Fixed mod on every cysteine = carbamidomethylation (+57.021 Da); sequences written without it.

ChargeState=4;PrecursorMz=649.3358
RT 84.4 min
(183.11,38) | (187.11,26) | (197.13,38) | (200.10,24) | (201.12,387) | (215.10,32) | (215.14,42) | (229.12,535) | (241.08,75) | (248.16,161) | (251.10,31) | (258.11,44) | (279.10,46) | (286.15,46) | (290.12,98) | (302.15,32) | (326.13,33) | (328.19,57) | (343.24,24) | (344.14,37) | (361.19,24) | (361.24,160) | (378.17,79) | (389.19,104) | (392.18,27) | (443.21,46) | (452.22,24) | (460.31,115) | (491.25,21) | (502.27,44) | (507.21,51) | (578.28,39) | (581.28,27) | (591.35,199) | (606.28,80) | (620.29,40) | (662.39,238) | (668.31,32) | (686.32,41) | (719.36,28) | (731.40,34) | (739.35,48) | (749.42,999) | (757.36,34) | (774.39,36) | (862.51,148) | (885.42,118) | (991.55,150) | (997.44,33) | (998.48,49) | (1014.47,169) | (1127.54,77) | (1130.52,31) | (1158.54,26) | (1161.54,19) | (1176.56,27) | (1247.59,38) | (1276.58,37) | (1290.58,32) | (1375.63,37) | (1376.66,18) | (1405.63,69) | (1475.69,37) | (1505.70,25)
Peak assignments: [(187.11, "internal VD-28"), (197.13, "internal LT-18"), (200.10, "internal AQ"), (201.12, "a2"), (215.10, "internal VD"), (215.14, "internal LT"), (229.12, "b2"), (248.16, "y2"), (251.10, "internal DY-28"), (258.11, "internal QE"), (279.10, "internal DY"), (290.12, "internal SAM"), (302.15, "internal AMV"), (326.13, "internal EVD-18"), (328.19, "b3"), (343.24, "y3-18"), (344.14, "internal EVD"), (361.24, "y3"), (378.17, "internal VDY"), (389.19, "internal SAMV"), (392.18, "internal DYL"), (443.21, "b4"), (460.31, "y4"), (491.25, "internal VDYL"), (507.21, "internal EVDY"), (578.28, "a5"), (591.35, "y5"), (606.28, "b5"), (662.39, "y6"), (719.36, "b6"), (749.42, "y7"), (862.51, "y8"), (991.55, "y9")]
First choice: VEVDYLGGVHTFSAQEISAMVLTK
How sure: confident, 99%
Monoisotopic mass: 2593.3098 Da
Mass error: +1.7 ppm
Protein's organism: Sordaria macrospora
Observed mass: 2593.314 Da
Stretches of unproven order: V1-E2, G7-Q15, T23-K24

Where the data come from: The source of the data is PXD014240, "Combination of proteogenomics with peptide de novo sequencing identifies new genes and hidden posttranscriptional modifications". Material from Sordaria macrospora was analysed. Sample details: strain: R19027 (wild type); genotype: wild type; genome: PRJNA391581; material: mycelium; time: 7 days; medium: BMM liquid medium; method: trypsin digestion, pH 8. Enzyme used for proteolysis: trypsin.